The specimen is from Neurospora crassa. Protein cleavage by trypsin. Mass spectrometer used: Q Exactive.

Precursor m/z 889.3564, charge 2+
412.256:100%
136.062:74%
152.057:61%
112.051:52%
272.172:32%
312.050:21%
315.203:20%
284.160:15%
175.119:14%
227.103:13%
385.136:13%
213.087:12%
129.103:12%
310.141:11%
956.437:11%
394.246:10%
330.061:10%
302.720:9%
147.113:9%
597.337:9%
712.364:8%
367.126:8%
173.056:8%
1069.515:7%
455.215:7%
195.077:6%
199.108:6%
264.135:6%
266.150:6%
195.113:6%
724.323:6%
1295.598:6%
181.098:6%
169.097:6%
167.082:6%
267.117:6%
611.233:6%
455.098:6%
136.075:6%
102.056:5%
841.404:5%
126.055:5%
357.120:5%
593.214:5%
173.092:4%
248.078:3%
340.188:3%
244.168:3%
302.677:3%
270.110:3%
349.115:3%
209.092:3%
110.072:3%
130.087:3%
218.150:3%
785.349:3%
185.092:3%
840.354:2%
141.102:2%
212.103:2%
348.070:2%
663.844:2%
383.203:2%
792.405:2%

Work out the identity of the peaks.
y4+ 412.256; y3+ 315.203; b4-H3PO4+ 385.136; y1-H2O+ 129.103; y9+ 956.437; y4-H2O+ 394.246; y1+ 147.113; y6+ 597.337; y7+ 712.364; b2+ 173.056; y10+ 1069.515; internal PELD 455.215; internal PPA 266.150; b7-H3PO4+ 724.323; b6-H3PO4+ 611.233; imm E 102.056; y8+ 841.404; internal PEL 340.188; y1-NH3+ 130.087; y2+ 218.150

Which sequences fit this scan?
DGET(ph)PELDEDGQPPAK
Assignment confidence: 90%

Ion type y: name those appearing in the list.
y1, y2, y3, y4, y6, y7, y8, y9 and y10.